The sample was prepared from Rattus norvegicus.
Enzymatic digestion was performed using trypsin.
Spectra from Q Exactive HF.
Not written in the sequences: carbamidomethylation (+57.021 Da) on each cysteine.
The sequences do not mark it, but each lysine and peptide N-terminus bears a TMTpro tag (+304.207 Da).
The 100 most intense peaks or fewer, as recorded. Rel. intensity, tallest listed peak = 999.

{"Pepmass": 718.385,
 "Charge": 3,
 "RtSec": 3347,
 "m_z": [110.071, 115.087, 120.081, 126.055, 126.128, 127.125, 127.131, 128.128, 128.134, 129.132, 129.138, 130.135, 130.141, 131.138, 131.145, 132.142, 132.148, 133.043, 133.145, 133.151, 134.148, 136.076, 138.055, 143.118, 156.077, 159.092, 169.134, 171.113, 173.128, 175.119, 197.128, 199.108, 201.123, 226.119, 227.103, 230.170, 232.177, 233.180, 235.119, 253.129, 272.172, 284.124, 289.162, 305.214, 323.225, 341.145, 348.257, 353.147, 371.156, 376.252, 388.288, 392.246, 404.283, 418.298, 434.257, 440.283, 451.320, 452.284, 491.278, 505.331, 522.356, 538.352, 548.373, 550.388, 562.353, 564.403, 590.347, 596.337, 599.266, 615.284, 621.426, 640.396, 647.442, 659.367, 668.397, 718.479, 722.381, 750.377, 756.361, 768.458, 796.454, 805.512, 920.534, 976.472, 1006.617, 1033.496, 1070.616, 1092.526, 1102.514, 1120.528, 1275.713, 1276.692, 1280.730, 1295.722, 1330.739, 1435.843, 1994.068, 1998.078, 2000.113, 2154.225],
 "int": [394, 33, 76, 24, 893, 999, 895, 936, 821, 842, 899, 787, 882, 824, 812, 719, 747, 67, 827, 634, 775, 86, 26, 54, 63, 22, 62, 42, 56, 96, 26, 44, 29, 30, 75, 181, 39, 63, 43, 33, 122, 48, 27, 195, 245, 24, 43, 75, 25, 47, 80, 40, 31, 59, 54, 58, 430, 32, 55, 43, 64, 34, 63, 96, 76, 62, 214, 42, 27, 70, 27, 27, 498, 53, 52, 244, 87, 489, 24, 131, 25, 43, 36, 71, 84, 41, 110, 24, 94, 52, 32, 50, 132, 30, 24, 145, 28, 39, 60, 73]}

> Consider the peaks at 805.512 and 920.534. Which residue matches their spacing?
The spacing comes out at 115.022. That corresponds to aspartate (D), residue mass 115.027.

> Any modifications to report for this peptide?
No modification to report.

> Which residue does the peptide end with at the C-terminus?
That is lysine (K).

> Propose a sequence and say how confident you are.
EGVCPEGSIDSAPVK
Confidence in the match: very high, 99%

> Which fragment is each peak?
mz,ion
126.128,reporter
127.125,reporter
127.131,reporter
128.128,reporter
128.134,reporter
129.132,reporter
129.138,reporter
130.135,reporter
130.141,reporter
131.138,reporter
131.145,reporter
132.142,reporter
132.148,reporter
133.043,Imm-C(cam)
133.145,reporter
133.151,reporter
134.148,reporter
284.124,int. PEG
305.214,intact tag
371.156,int. PEGS
434.257,b1
451.320,y1
491.278,b2
550.388,y2
562.353,a3
590.347,b3
599.266,int. PEGSID
647.442,y3
722.381,a4
750.377,b4
805.512,y5
920.534,y6
976.472,b6
1033.496,b7
1092.526,a8
1102.514,b8-H2O
1120.528,b8

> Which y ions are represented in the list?
y1, y2, y3, y5 and y6.